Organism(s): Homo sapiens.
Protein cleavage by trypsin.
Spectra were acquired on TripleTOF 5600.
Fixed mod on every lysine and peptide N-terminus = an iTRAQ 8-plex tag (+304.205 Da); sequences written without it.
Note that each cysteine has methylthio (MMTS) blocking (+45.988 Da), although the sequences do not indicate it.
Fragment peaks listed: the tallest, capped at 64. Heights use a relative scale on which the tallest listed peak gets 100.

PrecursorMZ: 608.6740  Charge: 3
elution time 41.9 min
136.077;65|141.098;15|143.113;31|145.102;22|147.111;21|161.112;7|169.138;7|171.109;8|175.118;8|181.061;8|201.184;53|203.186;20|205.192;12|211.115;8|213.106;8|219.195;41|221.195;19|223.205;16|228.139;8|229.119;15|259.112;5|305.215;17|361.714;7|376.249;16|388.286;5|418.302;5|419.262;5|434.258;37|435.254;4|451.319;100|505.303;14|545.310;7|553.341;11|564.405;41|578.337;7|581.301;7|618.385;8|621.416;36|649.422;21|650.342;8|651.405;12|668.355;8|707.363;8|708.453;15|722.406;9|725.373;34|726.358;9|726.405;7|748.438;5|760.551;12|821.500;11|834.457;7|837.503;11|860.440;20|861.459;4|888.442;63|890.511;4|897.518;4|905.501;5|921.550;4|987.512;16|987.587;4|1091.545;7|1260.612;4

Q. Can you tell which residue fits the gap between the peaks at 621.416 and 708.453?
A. Spacing 87.037 -> serine (S), residue mass 87.032.

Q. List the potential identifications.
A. EFSGYVESGLK
How sure: secure
Could also be: none found

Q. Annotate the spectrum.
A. 136.08: Y immonium, 229.12: internal VE, 305.22: tag ion, 434.26: b1+, 451.32: y1+, 564.41: y2+, 621.42: y3+, 650.34: b3-H2O+, 668.36: b3+, 707.36: b4-H2O+, 708.45: y4+, 725.37: b4+, 837.50: y5+, 888.44: b5+, 987.51: b6+, 1260.61: b9+

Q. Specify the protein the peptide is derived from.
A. Annexin A7 (ANXA7, P20073), residues 398 to 408.

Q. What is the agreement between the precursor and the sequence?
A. m/z (calc) = 608.6715; error = +4.1 ppm.

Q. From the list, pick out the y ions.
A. y1, y2, y3, y4 and y5.